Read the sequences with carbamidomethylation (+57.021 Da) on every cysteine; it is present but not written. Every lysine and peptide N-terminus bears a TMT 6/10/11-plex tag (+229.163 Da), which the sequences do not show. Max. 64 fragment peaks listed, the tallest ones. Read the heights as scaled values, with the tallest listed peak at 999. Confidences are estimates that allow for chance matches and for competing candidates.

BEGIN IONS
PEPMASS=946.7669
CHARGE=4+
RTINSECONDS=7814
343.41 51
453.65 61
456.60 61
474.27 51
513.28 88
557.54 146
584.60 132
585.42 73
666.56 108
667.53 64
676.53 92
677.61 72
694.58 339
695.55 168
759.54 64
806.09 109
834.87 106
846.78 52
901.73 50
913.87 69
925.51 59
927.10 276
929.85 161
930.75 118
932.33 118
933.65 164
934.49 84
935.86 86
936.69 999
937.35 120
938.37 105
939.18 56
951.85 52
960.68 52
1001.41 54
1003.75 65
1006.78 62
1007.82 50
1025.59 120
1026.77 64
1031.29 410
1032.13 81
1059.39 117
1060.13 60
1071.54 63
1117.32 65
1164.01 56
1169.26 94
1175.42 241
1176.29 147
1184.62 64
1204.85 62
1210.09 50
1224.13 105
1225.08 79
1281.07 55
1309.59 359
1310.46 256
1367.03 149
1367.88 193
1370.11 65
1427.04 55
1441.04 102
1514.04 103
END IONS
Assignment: no peptide assigned
Precursor neutral mass: 3783.038 Da

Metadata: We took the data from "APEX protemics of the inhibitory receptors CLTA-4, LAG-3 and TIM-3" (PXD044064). Species sampled: Mus musculus. Peptides were produced with trypsin as the protease. Setup: Orbitrap Fusion, CID. Fragment tolerance: 0.5 m/z.